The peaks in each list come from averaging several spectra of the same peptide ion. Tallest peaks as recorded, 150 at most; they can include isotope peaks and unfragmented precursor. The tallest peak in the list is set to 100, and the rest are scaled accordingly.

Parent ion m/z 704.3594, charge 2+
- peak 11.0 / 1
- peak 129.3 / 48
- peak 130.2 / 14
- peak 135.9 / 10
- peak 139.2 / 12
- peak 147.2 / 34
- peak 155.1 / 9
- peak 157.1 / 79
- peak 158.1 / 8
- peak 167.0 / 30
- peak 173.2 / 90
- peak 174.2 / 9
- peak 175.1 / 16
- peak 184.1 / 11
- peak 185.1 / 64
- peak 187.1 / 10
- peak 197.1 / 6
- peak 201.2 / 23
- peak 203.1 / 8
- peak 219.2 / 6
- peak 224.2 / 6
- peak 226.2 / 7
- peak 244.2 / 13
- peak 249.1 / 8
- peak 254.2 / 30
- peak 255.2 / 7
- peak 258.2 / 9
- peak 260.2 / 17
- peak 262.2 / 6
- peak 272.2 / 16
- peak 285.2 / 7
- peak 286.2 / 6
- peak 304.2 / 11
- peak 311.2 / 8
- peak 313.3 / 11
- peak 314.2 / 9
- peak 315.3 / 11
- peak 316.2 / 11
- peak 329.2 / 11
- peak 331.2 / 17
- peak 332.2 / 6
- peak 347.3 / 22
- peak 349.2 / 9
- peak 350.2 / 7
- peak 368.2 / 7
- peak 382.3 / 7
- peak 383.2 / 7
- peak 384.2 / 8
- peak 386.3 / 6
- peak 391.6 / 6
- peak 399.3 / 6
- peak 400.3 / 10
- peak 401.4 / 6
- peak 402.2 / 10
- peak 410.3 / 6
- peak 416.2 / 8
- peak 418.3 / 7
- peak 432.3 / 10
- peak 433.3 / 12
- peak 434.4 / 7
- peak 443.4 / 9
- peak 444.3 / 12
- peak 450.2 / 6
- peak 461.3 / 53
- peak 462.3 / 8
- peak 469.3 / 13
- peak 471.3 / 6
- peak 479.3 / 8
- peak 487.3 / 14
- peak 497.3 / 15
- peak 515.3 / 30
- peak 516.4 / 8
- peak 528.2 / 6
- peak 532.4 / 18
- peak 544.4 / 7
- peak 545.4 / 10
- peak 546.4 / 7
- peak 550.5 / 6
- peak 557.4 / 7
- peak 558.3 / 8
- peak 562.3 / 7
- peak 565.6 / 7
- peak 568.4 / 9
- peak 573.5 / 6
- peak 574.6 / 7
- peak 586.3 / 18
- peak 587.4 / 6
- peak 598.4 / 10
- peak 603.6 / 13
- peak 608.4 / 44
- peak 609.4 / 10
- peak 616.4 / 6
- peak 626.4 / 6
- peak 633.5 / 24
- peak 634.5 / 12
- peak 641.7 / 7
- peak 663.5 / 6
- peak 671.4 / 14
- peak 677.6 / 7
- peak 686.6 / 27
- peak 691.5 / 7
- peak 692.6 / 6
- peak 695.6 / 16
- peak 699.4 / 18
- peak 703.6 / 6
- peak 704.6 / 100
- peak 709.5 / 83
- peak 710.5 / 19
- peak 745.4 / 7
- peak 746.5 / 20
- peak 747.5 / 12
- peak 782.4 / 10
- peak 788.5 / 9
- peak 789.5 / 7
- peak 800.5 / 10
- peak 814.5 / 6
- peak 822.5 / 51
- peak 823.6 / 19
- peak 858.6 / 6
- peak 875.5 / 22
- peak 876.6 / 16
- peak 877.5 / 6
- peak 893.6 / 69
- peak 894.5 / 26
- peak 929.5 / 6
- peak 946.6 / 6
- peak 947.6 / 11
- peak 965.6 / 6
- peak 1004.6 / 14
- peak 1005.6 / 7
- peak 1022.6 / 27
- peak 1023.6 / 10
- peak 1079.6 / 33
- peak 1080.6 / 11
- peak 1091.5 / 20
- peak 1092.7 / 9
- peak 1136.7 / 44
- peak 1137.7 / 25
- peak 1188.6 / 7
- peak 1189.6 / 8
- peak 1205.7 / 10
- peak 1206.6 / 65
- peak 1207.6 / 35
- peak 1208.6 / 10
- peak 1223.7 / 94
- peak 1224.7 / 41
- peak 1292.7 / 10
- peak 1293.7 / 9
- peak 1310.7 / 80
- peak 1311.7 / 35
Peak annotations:
m/z 147.2: y1 +K
m/z 260.2: y2 +L
m/z 347.3: y3 +S
m/z 461.3: y4 +N
m/z 608.4: y5 +F
m/z 709.5: y6 +T
m/z 822.5: y7 +L
m/z 893.6: y8 +A
m/z 1022.6: y9 +E
m/z 1079.6: y10 +G
m/z 1136.7: y11 +G
m/z 1223.7: y12 +S
m/z 1310.7: y13 +S
m/z 185.1: b2 +PS
m/z 272.2: b3 +S
m/z 329.2: b4 +G
m/z 386.3: b5 +G
m/z 515.3: b6 +E
m/z 586.3: b7 +A
m/z 699.4: b8 +L
m/z 800.5: b9 +T
m/z 947.6: b10 +F
m/z 444.3: y4-NH3
m/z 691.5: y6-H2O
m/z 875.5: y8-H2O
m/z 1004.6: y9-H2O
m/z 1292.7: y13-H2O
m/z 167.0: b2-H2O
m/z 254.2: b3-H2O
m/z 311.2: b4-H2O
m/z 368.2: b5-H2O
m/z 497.3: b6-H2O
m/z 782.4: b9-H2O
m/z 929.5: b10-H2O
m/z 157.1: a2
m/z 244.2: a3
m/z 487.3: a6
m/z 558.3: a7
m/z 695.6: parent-H2O++
m/z 462.3: y4 iso1
m/z 516.4: b6 iso1
m/z 587.4: b7 iso1
m/z 609.4: y5 iso1
m/z 710.5: y6 iso1
m/z 823.6: y7 iso1
m/z 894.5: y8 iso1
m/z 1023.6: y9 iso1
m/z 1080.6: y10 iso1
m/z 1137.7: y11 iso1
m/z 1224.7: y12 iso1
m/z 1311.7: y13 iso1
Assignment: PSSGGEALTFNSLK
ID confidence: near certain
Modified residues: none | Elemental formula: C61H98N16O22 | Intensity explained: 53% | Order taken from the database: none

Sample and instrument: Sample origin: Zea mays. Fragmentation | HCD. Fragment m/z values are accurate only to about 0.5.